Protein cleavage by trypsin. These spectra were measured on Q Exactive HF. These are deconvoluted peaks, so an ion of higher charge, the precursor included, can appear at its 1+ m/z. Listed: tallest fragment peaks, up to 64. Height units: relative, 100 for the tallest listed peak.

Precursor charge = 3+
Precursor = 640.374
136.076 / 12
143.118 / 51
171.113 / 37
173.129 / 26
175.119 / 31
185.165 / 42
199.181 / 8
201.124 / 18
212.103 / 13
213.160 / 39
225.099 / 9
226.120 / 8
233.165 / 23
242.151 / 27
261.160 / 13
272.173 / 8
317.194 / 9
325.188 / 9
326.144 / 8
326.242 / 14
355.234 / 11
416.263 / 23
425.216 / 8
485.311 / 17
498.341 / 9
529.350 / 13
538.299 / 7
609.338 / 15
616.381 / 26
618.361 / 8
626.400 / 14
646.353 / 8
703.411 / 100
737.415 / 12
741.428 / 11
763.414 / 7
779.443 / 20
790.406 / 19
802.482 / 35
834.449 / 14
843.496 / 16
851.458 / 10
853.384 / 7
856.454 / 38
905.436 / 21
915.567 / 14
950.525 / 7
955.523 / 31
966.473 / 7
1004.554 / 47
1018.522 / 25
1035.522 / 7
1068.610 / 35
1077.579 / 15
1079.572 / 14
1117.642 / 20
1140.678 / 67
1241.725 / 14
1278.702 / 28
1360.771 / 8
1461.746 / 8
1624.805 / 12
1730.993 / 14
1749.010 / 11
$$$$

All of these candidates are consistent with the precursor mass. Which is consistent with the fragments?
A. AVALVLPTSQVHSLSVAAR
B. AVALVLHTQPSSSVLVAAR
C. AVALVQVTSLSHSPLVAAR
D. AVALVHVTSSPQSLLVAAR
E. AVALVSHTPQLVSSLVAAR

E fits best. The counts of b and y ions that match are 9 for A, 11 for B, 9 for C, 8 for D and 17 for E.

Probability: 99%
Peak identities: a2 143.12, b2 171.11, int SL-CO 173.13, y1 175.12, int LV-CO 185.17, int SL 201.12, int LV 213.16, int SH 225.10, int PQ 226.12, b3 242.15, y3 317.19, b4 355.23, y4 416.26, int VSHT 425.22, y5 529.35, y6 616.38, y7 703.41, b8 779.44, y8 802.48, y9 915.57, b10 1004.55, b11 1117.64, y11 1140.68, y12 1241.73, y13-H2O 1360.77, y17-H2O 1730.99, y17 1749.01